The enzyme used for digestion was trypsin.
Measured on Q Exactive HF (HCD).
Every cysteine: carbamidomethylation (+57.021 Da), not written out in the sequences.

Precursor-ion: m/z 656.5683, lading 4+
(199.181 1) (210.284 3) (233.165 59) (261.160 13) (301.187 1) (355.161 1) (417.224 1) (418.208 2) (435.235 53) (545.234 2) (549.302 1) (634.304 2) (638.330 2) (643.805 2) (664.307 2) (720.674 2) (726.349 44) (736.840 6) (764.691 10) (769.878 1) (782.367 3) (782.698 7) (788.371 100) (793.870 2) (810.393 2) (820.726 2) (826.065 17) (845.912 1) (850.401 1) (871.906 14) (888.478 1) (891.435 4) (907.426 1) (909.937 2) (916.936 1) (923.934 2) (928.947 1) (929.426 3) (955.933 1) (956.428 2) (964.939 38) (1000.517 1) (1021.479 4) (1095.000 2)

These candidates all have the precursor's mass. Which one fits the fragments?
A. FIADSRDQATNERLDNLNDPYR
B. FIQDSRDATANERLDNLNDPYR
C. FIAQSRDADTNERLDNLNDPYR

The answer is A, FIADSRDQATNERLDNLNDPYR.

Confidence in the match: 0.99
Identified fragments:
788.371  y20+++
233.165  a2
435.235  y3
726.349  y18+++
826.065  y21+++
261.160  b2
764.691  y19+++
891.435  y7
923.934  b16++
909.937  y15++
810.393  y13++
418.208  y3-NH3
664.307  y5
638.330  y10++
845.912  y14++
417.224  y3-H2O